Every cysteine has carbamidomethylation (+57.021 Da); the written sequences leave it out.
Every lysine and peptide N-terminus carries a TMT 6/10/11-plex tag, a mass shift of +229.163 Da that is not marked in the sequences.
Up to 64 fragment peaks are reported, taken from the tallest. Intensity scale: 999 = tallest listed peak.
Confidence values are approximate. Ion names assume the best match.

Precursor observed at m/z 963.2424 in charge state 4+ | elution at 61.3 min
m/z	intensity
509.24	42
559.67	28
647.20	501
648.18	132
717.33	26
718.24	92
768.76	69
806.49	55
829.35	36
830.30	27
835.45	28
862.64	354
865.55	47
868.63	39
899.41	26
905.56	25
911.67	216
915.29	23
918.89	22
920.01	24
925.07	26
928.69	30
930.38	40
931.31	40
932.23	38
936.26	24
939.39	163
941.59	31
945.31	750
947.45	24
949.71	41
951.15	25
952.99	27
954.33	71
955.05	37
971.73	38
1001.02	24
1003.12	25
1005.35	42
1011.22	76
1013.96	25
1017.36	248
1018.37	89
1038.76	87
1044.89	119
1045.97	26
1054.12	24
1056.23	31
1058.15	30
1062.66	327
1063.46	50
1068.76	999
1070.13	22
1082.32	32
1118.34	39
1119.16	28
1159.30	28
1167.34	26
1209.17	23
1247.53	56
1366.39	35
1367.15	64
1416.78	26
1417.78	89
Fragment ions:
1068.76 b28^3+
945.31 b24^3+
647.20 y4
1062.66 y19-18^2+ or b28-18^3+
1017.36 y8
911.67 b23^3+
939.39 b24-18^3+ or b24-17^3+
648.18 y4 isotope
1044.89 b27^3+
718.24 y5
1018.37 y8 isotope
1038.76 b17^2+
1247.53 y10
1118.34 y9
1119.16 y9 isotope
1209.17 b20^2+
Plausible peptides:
#1 EQFMENHHPGNSATPVANIISVETPTTAPSSK [90%]
Theoretical neutral mass: 3848.9409 Da | Precursor mass error: -0.1 ppm | Share of listed intensity explained: 66% | Protein match: RWD domain-containing protein 4 (Rwdd4, Q9CPR1) | Order not shown by the fragments: E1-A17, N18-I20, S21-V22, P25-T27, P29-K32

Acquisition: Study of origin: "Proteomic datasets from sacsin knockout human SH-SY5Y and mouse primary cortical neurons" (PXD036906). The sample originates from Mus musculus. Protease used: trypsin. Fragmentation = CID. Expect fragment mass errors of up to 0.5 m/z.